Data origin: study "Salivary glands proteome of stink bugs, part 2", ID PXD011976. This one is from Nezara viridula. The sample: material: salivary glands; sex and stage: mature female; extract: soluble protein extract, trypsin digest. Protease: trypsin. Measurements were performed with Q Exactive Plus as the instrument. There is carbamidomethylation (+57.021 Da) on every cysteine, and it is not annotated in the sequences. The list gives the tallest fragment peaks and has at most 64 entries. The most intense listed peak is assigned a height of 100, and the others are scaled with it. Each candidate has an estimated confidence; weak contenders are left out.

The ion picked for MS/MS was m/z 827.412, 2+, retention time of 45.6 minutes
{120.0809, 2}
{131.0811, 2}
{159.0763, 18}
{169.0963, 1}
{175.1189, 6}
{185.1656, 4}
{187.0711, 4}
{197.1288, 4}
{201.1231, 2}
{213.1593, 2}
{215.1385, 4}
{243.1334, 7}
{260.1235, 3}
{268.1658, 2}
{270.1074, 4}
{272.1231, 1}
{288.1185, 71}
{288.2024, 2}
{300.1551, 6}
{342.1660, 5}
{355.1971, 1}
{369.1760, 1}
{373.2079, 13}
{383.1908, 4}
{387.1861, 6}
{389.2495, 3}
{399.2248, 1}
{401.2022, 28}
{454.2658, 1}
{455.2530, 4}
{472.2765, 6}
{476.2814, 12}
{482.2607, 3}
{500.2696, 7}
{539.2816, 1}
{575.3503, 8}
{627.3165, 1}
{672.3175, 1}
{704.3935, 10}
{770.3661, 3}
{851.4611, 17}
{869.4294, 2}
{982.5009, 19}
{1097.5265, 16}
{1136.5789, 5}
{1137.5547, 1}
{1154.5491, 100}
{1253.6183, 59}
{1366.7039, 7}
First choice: TGEIVGDMFEVSTIR (99%)
Formula: C71H116N18O25S; Explained intensity: 93%; Protein: Cytosol aminopeptidase domain-containing protein (NEZAVI_LOCUS5219, A0A9P0H0V7); Species: Nezara viridula; Measured neutral mass: 1652.809 Da; Stretches of unproven order: T1-G2
Ions assigned: 120.0809 imm(F), 131.0811 a2+, 159.0763 b2+, 175.1189 y1+, 185.1656 int(IV-CO), 187.0711 int(GE), 197.1288 int(TI-H2O), 213.1593 int(IV), 215.1385 int(TI), 243.1334 int(EI), 260.1235 a3+, 270.1074 b3-H2O+, 272.1231 int(VGD), 288.1185 b3+, 288.2024 y2+, 300.1551 int(GEI), 373.2079 a4+, 383.1908 b4-H2O+, 389.2495 y3+, 399.2248 int(GEIV), 401.2022 b4+, 472.2765 a5+, 476.2814 y4+, 482.2607 b5-H2O+, 500.2696 b5+, 539.2816 b6-H2O+, 575.3503 y5+, 627.3165 y11++, 672.3175 b7+, 704.3935 y6+, 851.4611 y7+, 982.5009 y8+, 1097.5265 y9+, 1154.5491 y10+, 1253.6183 y11+, 1366.7039 y12+